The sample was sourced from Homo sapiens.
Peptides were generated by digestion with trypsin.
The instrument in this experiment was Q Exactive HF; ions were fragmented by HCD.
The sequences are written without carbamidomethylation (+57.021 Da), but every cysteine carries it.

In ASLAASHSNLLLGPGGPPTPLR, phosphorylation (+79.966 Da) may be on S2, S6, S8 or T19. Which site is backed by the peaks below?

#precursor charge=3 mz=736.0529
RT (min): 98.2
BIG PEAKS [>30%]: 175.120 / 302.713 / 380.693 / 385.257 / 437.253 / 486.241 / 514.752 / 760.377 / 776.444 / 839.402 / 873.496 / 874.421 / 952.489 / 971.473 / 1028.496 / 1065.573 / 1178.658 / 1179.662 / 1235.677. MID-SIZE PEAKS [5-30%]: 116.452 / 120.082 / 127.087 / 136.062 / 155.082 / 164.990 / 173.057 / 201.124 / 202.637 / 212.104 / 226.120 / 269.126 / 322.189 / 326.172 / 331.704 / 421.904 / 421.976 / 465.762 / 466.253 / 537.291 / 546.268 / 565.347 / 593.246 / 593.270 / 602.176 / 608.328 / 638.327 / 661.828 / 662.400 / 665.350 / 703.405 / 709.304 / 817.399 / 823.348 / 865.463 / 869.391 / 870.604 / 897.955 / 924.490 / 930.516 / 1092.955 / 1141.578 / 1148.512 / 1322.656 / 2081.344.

T19 carries the modification: ASLAASHSNLLLGPGGPPT(ph)PLR. The ion evidence from y9²⁺ at 486.241, b10 at 952.489 and b11 at 1065.573 matches a modified T19 and not a modification on S8. y9²⁺ at 486.241, b10 at 952.489 and b11 at 1065.573 will fit T19 but will not fit S6. y9²⁺ at 486.241, b10 at 952.489 and b11 at 1065.573 can be explained by T19 but not by S2.

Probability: 0.99
Matched peaks:
* 952.49 = b10
* 486.24 = y9²⁺
* 1065.57 = b11
* 385.26 = y3
* 437.25 = y9-H3PO4²⁺
* 1028.50 = y10
* 1179.66 = b12 iso1
* 971.47 = y9
* 514.75 = y10²⁺
* 760.38 = y6
* 380.69 = y6²⁺
* 1178.66 = b12
* 873.50 = y9-H3PO4
* 839.40 = b9
* 1235.68 = b13
* 874.42 = y8
* 776.44 = y8-H3PO4
* 175.12 = y1
* 212.10 = GPG internal
* 930.52 = y10-H3PO4
* 465.76 = y10-H3PO4²⁺
* 127.09 = GP-CO internal
* 155.08 = GP internal
* 331.70 = y6-H3PO4²⁺
* 269.13 = GPGG internal
* 638.33 = b7
* 817.40 = y7
* 924.49 = a10
* 565.35 = y5-H3PO4
* 1141.58 = y11
* 201.12 = SL internal
* 662.40 = y6-H3PO4